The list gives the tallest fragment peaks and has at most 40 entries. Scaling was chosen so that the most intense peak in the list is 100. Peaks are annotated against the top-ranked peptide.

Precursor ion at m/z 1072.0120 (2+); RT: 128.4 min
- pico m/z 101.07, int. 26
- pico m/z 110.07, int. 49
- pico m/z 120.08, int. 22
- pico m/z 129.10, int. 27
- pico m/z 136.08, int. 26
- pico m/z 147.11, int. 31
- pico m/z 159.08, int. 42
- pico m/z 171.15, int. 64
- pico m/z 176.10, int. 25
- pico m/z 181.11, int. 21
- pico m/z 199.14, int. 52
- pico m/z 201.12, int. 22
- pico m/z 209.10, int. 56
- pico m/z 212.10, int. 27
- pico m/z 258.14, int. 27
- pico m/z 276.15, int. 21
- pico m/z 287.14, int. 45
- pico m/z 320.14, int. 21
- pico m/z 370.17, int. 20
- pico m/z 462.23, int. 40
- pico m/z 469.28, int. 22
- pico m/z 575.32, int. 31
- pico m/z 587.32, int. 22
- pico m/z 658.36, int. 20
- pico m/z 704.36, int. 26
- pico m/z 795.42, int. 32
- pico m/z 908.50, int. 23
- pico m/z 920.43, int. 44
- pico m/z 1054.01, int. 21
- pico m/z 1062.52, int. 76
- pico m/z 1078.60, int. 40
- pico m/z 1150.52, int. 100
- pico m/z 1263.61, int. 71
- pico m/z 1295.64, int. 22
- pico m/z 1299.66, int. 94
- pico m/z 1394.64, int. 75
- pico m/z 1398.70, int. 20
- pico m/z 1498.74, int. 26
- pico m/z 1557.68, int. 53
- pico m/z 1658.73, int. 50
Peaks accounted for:
| m/z | ion |
|---|---|
| 147.11 | y(1) +K |
| 276.15 | y(2) +E |
| 462.23 | y(3) +W |
| 575.32 | y(4) +L |
| 704.36 | y(5) +E |
| 920.43 | y(7) +SE |
| 1150.52 | y(9) +TE |
| 1263.61 | y(10) +L |
| 1394.64 | y(11) +M |
| 1658.73 | y(13) +TY |
| 199.14 | b(2) +VV |
| 129.10 | y(1)-H2O |
| 258.14 | y(2)-H2O |
| 171.15 | a(2) |
| 201.12 | int. VT |
| 287.14 | int. TGQ |
| 101.07 | immonium Q |
| 136.08 | immonium Y |
Candidates:
1. VVTGQTYMLTESEELWEK 0.99
Modified residues: none; Share of listed intensity explained: 51%; Bonds covered: 11 of 17; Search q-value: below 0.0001; Observed mass: 2142.009 Da

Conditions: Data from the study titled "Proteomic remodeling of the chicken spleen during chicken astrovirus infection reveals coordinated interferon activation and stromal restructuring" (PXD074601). The sample is from Gallus gallus. Sample details: strain: specific-pathogen-free White Leghorn; material: spleen; time: 4 days post-infection. Enzyme: trypsin. Source instrument: Q Exactive.